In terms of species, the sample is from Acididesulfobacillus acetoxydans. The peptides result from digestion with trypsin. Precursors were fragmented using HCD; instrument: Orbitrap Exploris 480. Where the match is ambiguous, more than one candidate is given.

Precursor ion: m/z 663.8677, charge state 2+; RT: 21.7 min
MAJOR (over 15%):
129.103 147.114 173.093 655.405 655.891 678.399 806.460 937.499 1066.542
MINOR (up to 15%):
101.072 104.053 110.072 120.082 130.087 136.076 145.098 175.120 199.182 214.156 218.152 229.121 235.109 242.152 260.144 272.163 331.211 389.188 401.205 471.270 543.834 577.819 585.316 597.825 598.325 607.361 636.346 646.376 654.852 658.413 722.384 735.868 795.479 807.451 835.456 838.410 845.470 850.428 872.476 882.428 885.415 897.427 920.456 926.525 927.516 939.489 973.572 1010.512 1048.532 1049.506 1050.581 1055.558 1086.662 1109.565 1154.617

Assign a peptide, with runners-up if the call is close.
TAVEMHDLLVAK 90%

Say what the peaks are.
104.053 is imm. M, 110.072 is imm. H, 129.103 is y1-H2O, 130.087 is y1-NH3, 145.098 is a2, 147.114 is y1, 173.093 is b2, 218.152 is y2, 272.163 is b3, 401.205 is b4, 577.819 is y10(2+), 654.852 is parent-H2O(2+), 658.413 is y6, 795.479 is y7, 897.427 is b8, 926.525 is y8, 1010.512 is b9, 1055.558 is y9, 1109.565 is b10, 1154.617 is y10
Likely co-fragmented peptide: MKEMQAYIGVR [z=2] - 175.120 is y1, 260.144 is b2, 331.211 is y3, 389.188 is b3, 607.361 is y5, 678.399 is y6, 806.460 is y7, 937.499 is y8, 1066.542 is y9